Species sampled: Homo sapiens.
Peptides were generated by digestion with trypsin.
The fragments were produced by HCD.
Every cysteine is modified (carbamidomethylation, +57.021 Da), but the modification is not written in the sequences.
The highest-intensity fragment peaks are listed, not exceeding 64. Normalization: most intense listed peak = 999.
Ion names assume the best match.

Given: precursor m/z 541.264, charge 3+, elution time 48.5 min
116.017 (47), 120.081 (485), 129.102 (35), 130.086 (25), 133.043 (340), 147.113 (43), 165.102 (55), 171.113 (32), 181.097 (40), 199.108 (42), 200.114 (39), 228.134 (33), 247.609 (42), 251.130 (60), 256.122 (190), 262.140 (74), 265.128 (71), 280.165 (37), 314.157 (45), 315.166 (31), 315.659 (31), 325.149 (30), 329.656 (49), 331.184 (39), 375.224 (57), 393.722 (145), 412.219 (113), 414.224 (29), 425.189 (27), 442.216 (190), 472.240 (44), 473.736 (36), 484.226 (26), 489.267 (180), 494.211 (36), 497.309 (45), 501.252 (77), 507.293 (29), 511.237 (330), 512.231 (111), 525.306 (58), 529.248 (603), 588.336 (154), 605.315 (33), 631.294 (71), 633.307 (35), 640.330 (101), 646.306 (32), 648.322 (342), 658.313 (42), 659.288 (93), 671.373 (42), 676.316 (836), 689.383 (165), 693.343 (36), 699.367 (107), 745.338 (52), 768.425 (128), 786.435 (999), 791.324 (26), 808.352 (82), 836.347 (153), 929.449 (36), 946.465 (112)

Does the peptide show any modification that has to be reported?
Yes. Mods: carbamylation on the N-terminus.

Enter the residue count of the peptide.
It contains 13 residues.

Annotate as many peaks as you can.
120.081 [immonium F] | 129.102 [y_1-H2O] | 130.086 [y_1-NH3] | 133.043 [immonium C(cam)] | 147.113 [y_1] | 171.113 [PT-CO internal] | 181.097 [PT-H2O internal] | 199.108 [PT internal] | 200.114 [b_1] | 228.134 [NL internal] | 256.122 [b_4-H2O^2] | 262.140 [y_2] | 265.128 [b_4^2] | 314.157 [b_2] | 315.166 [TVN internal] | 329.656 [b_5-H2O^2] | 375.224 [y_3] | 393.722 [y_7^2] | 412.219 [PTVN internal] | 414.224 [a_3] | 425.189 [b_3-NH3] | 442.216 [b_3] | 472.240 [y_4-NH3] | 473.736 [y_8^2] | 489.267 [y_4] | 501.252 [a_4] | 511.237 [b_4-H2O] | 525.306 [PTVNL internal] | 529.248 [b_4] | 588.336 [y_5] | 640.330 [PTVNLD internal] | 646.306 [y_11-NH3^2] | 648.322 [a_5] | 659.288 [b_5-NH3] | 671.373 [y_6-H2O] | 676.316 [b_5] | 689.383 [y_6] | 768.425 [y_7-H2O] | 786.435 [y_7] | 808.352 [a_6] | 836.347 [b_6] | 929.449 [y_8-NH3] | 946.465 [y_8]

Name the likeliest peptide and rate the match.
* (carb)-RNQSFCPTVNLDK (very high)

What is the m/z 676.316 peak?
That's b_5 at m/z 676.316, in other words the first 5 residues (RNQSF), charge 1+.